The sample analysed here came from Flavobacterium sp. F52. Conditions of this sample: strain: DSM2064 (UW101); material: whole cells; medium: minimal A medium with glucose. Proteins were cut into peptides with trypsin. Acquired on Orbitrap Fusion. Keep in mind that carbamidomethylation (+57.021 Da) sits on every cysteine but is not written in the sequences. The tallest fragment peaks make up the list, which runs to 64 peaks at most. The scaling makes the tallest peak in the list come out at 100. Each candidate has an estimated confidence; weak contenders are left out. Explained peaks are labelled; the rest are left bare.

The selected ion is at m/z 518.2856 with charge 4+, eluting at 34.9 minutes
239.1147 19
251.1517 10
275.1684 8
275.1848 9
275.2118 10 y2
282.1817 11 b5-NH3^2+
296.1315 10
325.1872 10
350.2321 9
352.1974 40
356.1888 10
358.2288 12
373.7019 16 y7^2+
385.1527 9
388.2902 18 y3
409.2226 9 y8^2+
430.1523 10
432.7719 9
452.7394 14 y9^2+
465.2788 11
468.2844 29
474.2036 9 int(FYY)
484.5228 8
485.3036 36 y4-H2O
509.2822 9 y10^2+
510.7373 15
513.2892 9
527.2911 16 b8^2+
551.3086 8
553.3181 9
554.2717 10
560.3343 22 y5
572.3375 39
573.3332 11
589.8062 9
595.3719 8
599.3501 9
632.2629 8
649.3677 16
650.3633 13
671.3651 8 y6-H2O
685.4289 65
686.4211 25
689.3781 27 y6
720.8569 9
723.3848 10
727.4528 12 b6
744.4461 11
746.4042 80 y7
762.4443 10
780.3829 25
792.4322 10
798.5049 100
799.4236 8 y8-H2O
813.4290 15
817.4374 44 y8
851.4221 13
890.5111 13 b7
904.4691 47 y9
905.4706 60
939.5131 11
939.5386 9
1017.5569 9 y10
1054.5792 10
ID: IQKPIFYYLSAGEGDIKK
Confidence in the match: confident
PTMs: none
Intensity explained: 35%
Cleavages seen: 10 of 17
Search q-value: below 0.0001
Measured neutral mass: 2069.113 Da